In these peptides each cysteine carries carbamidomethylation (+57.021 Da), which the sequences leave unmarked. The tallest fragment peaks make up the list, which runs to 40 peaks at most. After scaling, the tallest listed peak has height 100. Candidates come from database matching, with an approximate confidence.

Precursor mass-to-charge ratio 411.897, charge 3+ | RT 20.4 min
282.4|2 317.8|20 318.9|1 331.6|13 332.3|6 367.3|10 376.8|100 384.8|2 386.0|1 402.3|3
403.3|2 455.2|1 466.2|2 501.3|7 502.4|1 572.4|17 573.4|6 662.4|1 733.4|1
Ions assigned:
402.3: y4
501.3: y5 +V
572.4: y6 +A
384.8: y8++ +PV
466.2: b4
282.4: b5++ +P
662.4: b6 +V
331.6: b6++
733.4: b7 +A
367.3: b7++
502.4: y5 isotope
573.4: y6 isotope
Peptide: HPACPVAVGVVK [fairly high]
Mods: only the fixed ones | Theoretical neutral mass: 1232.6700 Da | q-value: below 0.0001 | Protein match: Uncharacterized protein (B2M23_18505, A0AAC9QYF8) | Protein positions: 75-86 | Species: Eubacterium limosum | Observed mass: 1232.669 Da

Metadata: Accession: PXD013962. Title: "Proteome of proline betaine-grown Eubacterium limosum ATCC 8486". The sample was taken from Eubacterium limosum. The study asks which enzymes let the human gut acetogen Eubacterium limosum demethylate proline betaine to N-methyl proline. Cells grown on defined medium with proline betaine were profiled by proteomics, and the proteomes were compared with lactate-grown cells to find the proline betaine:tetrahydrofolate methyltransferase system. Sample conditions: strain: ATCC 8486; material: cells; medium: defined medium with 50 mM proline betaine; treatment: growth substrate proline betaine. Proteins were cut into peptides with trypsin. The instrument in this experiment was Orbitrap Fusion. MS2 resolution: low (0.5 m/z tolerance).